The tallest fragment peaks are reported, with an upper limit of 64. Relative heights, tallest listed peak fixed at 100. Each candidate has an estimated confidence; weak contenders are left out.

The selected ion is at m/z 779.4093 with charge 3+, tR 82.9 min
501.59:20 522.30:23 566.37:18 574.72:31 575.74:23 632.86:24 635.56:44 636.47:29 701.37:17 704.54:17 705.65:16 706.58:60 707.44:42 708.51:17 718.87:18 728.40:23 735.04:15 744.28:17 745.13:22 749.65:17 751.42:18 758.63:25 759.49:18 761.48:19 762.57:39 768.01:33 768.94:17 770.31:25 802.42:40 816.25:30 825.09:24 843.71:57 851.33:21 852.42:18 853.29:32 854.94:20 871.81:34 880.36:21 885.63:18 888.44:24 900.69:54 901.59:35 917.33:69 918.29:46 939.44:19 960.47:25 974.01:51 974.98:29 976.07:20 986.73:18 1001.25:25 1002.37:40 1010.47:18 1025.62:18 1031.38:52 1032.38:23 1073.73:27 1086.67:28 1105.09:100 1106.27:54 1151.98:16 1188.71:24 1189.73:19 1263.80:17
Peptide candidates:
1. KFDLGQD[Carbamidomethyl]VIDFTGHALALYR (prob. 45%)
2. KFD[Carbamidomethyl]LGQDVIDFTGHALALYR (prob. 20%)
3. K[Carbamidomethyl]FDLGQDVIDFTGHALALYR (prob. 5%)
4. something else (prob. 30%)
Peak identities for the first candidate:
501.59	y9^2
522.30	y4
574.72	y10^2
635.56	y5
706.58	y6
816.25	b14^2
843.71	y7
900.69	y8
901.59	y8+i
917.33	y16^2
1031.38	y18^2
1073.73	b9
1188.71	b10
1189.73	b10+i
1263.80	y11

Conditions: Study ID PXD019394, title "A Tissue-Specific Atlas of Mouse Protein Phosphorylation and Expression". Source species: Mus musculus. Experimental condition: run type: fraction series; material: brain; extract: whole proteome, in-gel tryptic digest; fraction: 7. The peptides come from proteins digested with trypsin. Setup: LTQ Orbitrap, CID. Low-resolution MS/MS; allow 0.5 m/z on fragment masses.